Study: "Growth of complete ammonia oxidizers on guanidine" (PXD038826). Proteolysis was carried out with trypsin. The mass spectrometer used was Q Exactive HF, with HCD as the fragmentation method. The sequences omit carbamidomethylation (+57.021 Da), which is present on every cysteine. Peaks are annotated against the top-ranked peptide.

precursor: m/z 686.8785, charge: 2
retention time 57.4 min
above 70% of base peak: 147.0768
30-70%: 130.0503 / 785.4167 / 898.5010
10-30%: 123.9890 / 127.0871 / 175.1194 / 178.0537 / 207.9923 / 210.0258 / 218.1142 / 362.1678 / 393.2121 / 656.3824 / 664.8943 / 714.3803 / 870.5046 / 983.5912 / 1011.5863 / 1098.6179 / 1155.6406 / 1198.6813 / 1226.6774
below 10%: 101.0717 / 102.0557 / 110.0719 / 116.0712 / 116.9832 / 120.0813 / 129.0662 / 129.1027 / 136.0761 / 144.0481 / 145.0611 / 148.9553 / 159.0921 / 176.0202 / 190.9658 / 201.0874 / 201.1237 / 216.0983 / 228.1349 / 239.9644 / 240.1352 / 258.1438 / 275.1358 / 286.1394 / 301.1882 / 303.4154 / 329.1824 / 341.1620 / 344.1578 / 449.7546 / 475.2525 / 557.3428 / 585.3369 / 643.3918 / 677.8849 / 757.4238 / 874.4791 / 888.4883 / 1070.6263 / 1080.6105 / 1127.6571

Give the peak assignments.
y1 +Q = 147.0768, y2 +A = 218.1142, y3 +G = 275.1358, y4 +S = 362.1678, y5 +L = 475.2525, b5 = 585.3369, b6 +E = 714.3803, b7 +A = 785.4167, b7++ = 393.2121, b8 +I = 898.5010, b8++ = 449.7546, b9 +L = 1011.5863, b10 +S = 1098.6179, b11 +G = 1155.6406, b12 +A = 1226.6774, y1-H2O = 129.0662, y1-NH3 = 130.0503, y2-NH3 = 201.0874, y4-H2O = 344.1578, b10-H2O = 1080.6105, a5 = 557.3428, a7 = 757.4238, a8 = 870.5046, a9 = 983.5912, a10 = 1070.6263, a12 = 1198.6813, SG internal = 145.0611, LS internal = 201.1237, SGA internal = 216.0983, LSG-H2O internal = 240.1352, LSG internal = 258.1438, LSGA internal = 329.1824, Q immonium = 101.0717, E immonium = 102.0557

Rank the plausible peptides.
TRDLVEAILSGAQ
Confidence: 0.99

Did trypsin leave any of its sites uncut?
The enzyme failed to cut after R2, giving a count of 1.

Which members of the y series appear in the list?
y1, y2, y3, y4 and y5.